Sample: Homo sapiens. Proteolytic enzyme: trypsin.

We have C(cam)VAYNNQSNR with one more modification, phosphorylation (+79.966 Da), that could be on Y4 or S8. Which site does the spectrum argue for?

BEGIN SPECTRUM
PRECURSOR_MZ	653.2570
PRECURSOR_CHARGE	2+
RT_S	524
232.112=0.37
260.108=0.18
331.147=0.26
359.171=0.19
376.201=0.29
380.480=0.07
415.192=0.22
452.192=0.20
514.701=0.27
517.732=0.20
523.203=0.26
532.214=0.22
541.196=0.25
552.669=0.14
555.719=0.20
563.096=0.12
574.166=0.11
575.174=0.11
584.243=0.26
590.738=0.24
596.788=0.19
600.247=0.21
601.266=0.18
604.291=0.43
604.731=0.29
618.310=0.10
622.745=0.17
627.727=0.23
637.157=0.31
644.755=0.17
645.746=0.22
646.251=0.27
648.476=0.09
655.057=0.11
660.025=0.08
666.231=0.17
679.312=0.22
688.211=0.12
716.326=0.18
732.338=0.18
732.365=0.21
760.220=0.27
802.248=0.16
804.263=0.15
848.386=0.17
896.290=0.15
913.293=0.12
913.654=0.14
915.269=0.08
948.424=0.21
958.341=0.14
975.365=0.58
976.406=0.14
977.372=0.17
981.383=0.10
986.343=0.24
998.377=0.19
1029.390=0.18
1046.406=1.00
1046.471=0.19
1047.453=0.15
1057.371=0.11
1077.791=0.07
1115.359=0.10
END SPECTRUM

C(cam)VAY(ph)NNQSNR, with Y4 as the site. y3+ at 376.201, y6+ at 732.338 and b6+ at 802.248 can be matched with the modification on Y4, but not with it on S8.

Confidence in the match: near certain
Fragment assignments: 1046.406 y8+, 975.365 y7+, 232.112 a2+, 376.201 y3+, 514.701 y8-H2O++, 331.147 b3+, 359.171 y3-NH3+, 1029.390 y8-NH3+, 260.108 b2+, 601.266 y5-NH3+, 732.338 y6+, 802.248 b6+, 958.341 y7-NH3+, 913.293 b7-NH3+, 688.211 b5+, 574.166 b4+